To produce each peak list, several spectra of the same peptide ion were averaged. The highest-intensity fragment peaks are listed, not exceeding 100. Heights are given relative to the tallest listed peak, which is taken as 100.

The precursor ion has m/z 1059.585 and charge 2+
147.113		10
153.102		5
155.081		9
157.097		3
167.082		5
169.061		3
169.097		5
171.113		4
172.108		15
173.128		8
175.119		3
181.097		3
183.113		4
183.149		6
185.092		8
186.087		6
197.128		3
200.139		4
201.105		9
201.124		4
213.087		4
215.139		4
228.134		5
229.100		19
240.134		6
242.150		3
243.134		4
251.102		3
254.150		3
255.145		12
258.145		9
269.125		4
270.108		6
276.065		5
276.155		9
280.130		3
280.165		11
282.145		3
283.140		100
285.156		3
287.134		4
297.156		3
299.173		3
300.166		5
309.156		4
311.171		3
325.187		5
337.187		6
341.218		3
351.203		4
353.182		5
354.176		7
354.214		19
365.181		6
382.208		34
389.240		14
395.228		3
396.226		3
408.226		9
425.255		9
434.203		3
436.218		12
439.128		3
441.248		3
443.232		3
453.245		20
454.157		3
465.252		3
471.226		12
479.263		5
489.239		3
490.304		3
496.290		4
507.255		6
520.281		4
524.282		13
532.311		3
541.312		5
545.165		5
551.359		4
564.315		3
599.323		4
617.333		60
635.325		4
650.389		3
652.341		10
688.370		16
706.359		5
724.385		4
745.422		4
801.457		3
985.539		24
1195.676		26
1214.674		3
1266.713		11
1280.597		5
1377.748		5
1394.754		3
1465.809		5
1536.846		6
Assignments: 147.113 = y1; 276.155 = y2; 389.240 = y3; 520.281 = y4; 617.333 = y5; 688.370 = y6; 801.457 = y7; 985.539 = y9; 1195.676 = y11; 1266.713 = y12; 1465.809 = y14; 1536.846 = y15; 201.124 = b2; 258.145 = y2-H2O; 599.323 = y5-H2O; 1377.748 = y13-NH3; 183.113 = b2-H2O; 280.165 = b3-H2O; 337.187 = b4-H2O; 564.315 = b6-H2O; 173.128 = a2; 242.150 = int VAA; 283.140 = int PGQ; 285.156 = int GQV; 297.156 = int QAP; 299.173 = int QVA; 382.208 = int PGQV; 395.228 = int PLPS; 396.226 = int IPGQ; 453.245 = int PGQVA; 471.226 = int PMLE; 524.282 = int PGQVAA
Sequences that fit: {"SIPGQVAAQAPLPSLAPMLEK": "99%"}
Elemental formula: C95H160N24O28S
Calculated monoisotopic mass: 2117.1555 Da
Intensity explained: 55%
Order taken from the database: S1-I2, P3-V6, A8-Q9, P11-L12, P13-S14

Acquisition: The biological material was derived from Escherichia coli. The spectra were recorded with HCD fragmentation.